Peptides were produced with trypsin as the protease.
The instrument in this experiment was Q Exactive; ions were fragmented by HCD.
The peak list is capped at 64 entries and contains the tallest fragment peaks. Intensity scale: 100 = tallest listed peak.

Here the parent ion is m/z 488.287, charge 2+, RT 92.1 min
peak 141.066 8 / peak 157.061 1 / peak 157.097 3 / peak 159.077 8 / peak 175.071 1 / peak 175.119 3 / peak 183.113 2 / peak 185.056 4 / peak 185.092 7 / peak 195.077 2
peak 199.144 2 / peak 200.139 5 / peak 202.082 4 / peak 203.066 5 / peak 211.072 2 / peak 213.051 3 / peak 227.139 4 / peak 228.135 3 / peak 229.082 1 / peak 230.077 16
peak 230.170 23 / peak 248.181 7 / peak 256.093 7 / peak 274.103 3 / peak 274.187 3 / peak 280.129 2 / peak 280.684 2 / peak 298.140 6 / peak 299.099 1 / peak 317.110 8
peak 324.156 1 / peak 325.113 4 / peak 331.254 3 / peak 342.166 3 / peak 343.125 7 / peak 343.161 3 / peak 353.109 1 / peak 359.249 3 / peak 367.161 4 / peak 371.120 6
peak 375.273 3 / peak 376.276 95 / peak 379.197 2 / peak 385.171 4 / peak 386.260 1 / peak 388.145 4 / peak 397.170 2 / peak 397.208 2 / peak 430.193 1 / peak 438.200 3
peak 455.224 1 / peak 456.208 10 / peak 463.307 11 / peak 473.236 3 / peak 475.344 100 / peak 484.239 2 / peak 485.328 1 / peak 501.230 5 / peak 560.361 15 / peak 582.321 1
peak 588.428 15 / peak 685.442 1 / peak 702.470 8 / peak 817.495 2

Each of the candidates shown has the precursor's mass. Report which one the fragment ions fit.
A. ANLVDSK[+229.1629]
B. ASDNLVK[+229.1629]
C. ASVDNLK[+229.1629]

Option B. Number of matched b and y ions: 2 for A, 9 for B and 3 for C.

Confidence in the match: high
Annotated peaks: 475.344 = y2, 376.276 = y1, 230.170 = cleaved tag, 230.077 = internal-DN, 588.428 = y3, 141.066 = b2-H2O, 317.110 = internal-SDN, 702.470 = y4, 159.077 = b2, 256.093 = b3-H2O, 371.120 = b4-NH3, 200.139 = internal-NL-CO, 501.230 = b5, 203.066 = internal-SD, 388.145 = b4, 202.082 = internal-DN-CO, 185.056 = internal-SD-H2O, 359.249 = y1-NH3, 228.135 = internal-NL, 274.103 = b3, 473.236 = a5, 343.161 = internal-DNL, 817.495 = y5, 430.193 = internal-SDNL, 299.099 = internal-SDN-H2O, 175.071 = internal-SD-CO, 685.442 = y4-NH3